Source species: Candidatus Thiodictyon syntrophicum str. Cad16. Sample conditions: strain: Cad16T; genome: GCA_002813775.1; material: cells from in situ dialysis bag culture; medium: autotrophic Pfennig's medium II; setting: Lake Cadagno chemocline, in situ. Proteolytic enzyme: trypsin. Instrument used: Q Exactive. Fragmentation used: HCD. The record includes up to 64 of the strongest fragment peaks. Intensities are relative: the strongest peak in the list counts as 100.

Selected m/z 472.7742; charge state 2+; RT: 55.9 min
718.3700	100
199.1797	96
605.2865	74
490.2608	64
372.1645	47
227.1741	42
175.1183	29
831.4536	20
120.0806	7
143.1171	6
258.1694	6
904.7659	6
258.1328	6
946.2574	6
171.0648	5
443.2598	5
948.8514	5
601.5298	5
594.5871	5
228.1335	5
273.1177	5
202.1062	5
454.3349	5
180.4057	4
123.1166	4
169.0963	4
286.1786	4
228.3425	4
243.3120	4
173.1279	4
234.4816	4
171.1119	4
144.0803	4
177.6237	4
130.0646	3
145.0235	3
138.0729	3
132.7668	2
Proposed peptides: {"LLIDSIDR": "confident"}
PTMs: none
Mass error: +0.0 ppm
Matched intensity: 71%
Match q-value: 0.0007
Protein: Methyltransferase type 11 domain-containing protein (THSYN_24940, A0A2K8UE63)
Location: 222-229
Protein's organism: Candidatus Thiodictyon
Neutral mass: 943.534 Da
Order not fixed by the main ion series: S5-D7
Annotation: 718.3700: y6, 199.1797: a2, 605.2865: y5, 490.2608: y4, 227.1741: b2, 175.1183: y1, 831.4536: y7, 273.1177: y2-NH3